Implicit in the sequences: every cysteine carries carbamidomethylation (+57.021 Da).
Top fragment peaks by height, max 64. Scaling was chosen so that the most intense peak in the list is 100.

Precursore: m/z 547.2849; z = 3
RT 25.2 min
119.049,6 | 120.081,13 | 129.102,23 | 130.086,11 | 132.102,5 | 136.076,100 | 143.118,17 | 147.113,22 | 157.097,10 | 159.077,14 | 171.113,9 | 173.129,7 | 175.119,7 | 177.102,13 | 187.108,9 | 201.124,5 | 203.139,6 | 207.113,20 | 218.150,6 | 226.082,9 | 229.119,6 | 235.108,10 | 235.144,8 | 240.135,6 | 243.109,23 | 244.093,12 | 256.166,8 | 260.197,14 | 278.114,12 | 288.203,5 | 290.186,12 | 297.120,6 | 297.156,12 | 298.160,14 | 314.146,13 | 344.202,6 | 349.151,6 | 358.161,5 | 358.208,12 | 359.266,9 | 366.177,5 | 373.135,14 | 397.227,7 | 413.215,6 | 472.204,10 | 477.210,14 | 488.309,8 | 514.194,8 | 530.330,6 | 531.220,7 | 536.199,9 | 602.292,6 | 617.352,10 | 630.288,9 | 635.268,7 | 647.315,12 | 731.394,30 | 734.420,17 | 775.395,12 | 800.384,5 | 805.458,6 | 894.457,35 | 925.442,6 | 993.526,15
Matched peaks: 129.10 [y1-18] | 130.09 [y1-17] | 136.08 [imm(Y)] | 143.12 [internal AV-28] | 147.11 [y1] | 171.11 [internal AV] | 201.12 [internal EV-28] | 207.11 [a2] | 226.08 [internal NE-18] | 229.12 [internal EV] | 235.11 [b2] | 243.11 [internal NQ] | 244.09 [internal NE] | 260.20 [y2] | 278.11 [internal YN] | 314.15 [internal NQA] | 349.15 [b3] | 358.16 [internal EEV] | 359.27 [y3] | 373.14 [internal NEE] | 413.22 [internal NQAV] | 472.20 [internal NEEV] | 477.21 [b4] | 488.31 [y4] | 531.22 [b5-17] | 536.20 [internal YNEE] | 617.35 [y5] | 630.29 [b6-17] | 647.32 [b6] | 731.39 [y6] | 894.46 [y7] | 993.53 [y8]
Match: AYNQAVVYNEEVIK (secure, 99%)
Mods: none
Theoretical neutral mass: 1638.8253 Da
Mass error: +4.6 ppm
Protein match: Extracellular solute-binding protein family 1 (Cst_c04690, L7VLV4)
Residues: 175-188
Species: Thermoclostridium stercorarium
Observed mass: 1638.833 Da
Stretches of unproven order: A1-Y2, A5-V6

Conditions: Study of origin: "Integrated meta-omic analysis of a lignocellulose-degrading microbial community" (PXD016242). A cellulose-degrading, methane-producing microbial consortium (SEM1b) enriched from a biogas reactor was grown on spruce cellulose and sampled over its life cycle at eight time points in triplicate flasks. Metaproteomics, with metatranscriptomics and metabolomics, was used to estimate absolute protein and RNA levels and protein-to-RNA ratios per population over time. Sample details: organism: SEM1b microbial consortium (Ruminiclostridium thermocellum, Coprothermobacter proteolyticus, Methanothermobacter thermautotrophicus and others); material: cells from culture; medium: spruce cellulose medium; time: 38 h. Digestion of the proteins employed trypsin. The instrument was Q Exactive, and the fragmentation method was HCD.